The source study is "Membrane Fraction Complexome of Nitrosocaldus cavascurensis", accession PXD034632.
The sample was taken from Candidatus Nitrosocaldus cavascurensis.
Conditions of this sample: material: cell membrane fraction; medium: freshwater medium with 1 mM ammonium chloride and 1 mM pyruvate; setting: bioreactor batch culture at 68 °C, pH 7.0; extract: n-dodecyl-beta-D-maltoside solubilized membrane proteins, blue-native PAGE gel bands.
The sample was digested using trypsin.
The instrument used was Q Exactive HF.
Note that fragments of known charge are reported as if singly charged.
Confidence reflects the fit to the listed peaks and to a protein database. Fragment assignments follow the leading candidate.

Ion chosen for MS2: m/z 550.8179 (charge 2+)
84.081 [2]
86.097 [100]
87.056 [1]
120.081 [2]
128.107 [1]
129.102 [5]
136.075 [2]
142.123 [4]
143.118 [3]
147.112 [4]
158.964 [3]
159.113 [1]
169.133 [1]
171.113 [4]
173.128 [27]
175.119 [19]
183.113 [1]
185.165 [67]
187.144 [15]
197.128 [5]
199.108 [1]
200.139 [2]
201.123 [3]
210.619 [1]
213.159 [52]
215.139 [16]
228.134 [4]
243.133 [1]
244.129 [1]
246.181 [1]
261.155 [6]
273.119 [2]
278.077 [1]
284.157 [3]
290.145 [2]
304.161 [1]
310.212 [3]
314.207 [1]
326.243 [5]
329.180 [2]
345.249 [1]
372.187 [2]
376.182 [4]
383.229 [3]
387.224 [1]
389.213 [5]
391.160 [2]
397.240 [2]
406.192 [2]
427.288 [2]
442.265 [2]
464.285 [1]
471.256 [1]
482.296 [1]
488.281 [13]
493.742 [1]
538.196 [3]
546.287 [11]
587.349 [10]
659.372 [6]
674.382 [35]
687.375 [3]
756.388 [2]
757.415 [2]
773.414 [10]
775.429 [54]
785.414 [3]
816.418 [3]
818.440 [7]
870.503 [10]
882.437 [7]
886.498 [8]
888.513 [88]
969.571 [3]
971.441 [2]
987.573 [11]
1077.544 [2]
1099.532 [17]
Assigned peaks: 84.08 = imm(K-NH3), 86.10 = imm(L/I), 87.06 = imm(N), 129.10 = y1-H2O, 147.11 = y1, 187.14 = a2, 197.13 = b2-H2O, 215.14 = b2, 244.13 = y2-NH3, 261.16 = y2, 310.21 = b3-H2O, 329.18 = internal-TIN, 376.18 = y3, 442.27 = b4, 471.26 = y4-H2O, 546.29 = y5, 659.37 = y6, 756.39 = y7-NH3, 773.41 = y7, 886.50 = y8
Sequence: ITINIGIDNK
Confidence: high
PTMs: none | Theoretical neutral mass: 1099.6237 Da | Error: -2.2 ppm | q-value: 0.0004 | Protein: Putative blue (Type 1) copper domain protein (NCAV_0195, A0A2K5AP29) | Measured neutral mass: 1099.621 Da | Residues the ladder does not order: I1-T2, G6-I7